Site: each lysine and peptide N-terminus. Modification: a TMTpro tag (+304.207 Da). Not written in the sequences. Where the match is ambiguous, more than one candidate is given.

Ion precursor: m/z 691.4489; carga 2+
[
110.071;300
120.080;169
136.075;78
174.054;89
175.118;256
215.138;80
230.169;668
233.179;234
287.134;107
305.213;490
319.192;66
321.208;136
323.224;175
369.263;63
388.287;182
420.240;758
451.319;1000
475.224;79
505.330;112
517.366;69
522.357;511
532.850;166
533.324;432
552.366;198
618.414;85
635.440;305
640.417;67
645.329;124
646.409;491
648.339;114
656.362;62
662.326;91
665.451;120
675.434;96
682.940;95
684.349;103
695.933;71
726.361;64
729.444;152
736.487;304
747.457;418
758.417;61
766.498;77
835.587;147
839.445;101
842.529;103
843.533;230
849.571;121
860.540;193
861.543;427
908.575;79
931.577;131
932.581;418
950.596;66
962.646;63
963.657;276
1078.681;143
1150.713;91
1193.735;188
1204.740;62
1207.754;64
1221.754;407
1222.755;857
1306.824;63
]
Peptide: DLLTLAK
Estimated confidence: 99%
PTMs: only the fixed ones | Molecular formula: C51[13C]14H114N10[15N]4O17 | Calculated monoisotopic mass: 1380.8837 Da | Error: -0.4 ppm | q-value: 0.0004 | Order taken from the database: none
Peak labels:
451.319 → y1
522.357 → y2
635.440 → y3
736.487 → y4
849.571 → y5
962.646 → y6
420.240 → b1
533.324 → b2
646.409 → b3
747.457 → b4
860.540 → b5
931.577 → b6
729.444 → b4-H2O
842.529 → b5-H2O
505.330 → a2
618.414 → a3
682.940 → p-NH3^2
305.213 → intact tag

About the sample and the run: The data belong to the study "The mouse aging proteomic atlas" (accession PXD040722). The sample comes from Mus musculus. Recorded for this sample: strain: C57BL/6J; genotype: wild type; mixed in run: ages 6, 15, 24 and 30 months. Digestion: trypsin. Instrument for these spectra: Orbitrap Fusion Lumos.